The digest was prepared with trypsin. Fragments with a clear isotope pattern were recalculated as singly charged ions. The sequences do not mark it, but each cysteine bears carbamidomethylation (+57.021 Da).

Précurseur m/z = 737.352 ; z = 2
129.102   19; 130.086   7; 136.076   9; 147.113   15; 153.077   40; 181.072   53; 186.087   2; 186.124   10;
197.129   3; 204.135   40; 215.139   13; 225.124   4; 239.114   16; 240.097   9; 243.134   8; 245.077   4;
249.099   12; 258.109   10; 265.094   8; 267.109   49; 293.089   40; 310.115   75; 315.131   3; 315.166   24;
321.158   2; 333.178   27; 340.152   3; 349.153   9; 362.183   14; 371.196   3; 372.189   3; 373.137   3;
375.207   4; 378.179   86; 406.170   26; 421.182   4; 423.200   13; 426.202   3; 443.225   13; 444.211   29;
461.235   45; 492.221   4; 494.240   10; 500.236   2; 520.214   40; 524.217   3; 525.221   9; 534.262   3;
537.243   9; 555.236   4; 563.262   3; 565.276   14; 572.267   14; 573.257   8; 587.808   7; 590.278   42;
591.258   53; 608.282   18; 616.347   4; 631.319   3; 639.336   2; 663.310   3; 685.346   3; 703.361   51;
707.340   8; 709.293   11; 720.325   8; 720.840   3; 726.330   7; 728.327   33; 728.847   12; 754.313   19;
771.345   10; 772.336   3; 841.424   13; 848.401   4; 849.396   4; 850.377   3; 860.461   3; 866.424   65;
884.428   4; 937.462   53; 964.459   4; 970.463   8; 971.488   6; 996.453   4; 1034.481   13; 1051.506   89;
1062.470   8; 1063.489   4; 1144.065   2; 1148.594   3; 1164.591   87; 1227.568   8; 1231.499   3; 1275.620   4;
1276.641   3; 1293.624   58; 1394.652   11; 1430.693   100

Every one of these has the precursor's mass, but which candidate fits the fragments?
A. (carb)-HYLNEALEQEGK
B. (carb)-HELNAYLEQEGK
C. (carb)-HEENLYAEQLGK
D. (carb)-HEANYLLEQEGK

Candidate B: (carb)-HELNAYLEQEGK.

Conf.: 90%
Annotated peaks: 129.102 (y1-H2O); 130.086 (y1-NH3); 136.076 (imm Y); 147.113 (y1); 153.077 (a1); 181.072 (b1); 186.087 (internal NA); 186.124 (y2-H2O); 204.135 (y2); 215.139 (internal EL-CO); 225.124 (internal EL-H2O); 240.097 (internal EQ-H2O); 243.134 (internal EL); 258.109 (internal EQ); 310.115 (b2); 315.131 (internal QEG); 315.166 (y3-H2O); 333.178 (y3); 349.153 (internal NAY); 371.196 (internal LEQ); 423.200 (b3); 443.225 (y4-H2O); 444.211 (y4-NH3); 461.235 (y4); 500.236 (internal LEQE); 520.214 (b4-NH3); 537.243 (b4); 572.267 (y5-H2O); 573.257 (y5-NH3); 590.278 (y5); 591.258 (b5-NH3); 608.282 (b5); 685.346 (y6-H2O); 703.361 (y6); 754.313 (b6-NH3); 771.345 (b6); 849.396 (y7-NH3); 866.424 (y7); 884.428 (b7); 937.462 (y8); 1034.481 (y9-NH3); 1051.506 (y9); 1164.591 (y10); 1275.620 (y11-H2O); 1293.624 (y11)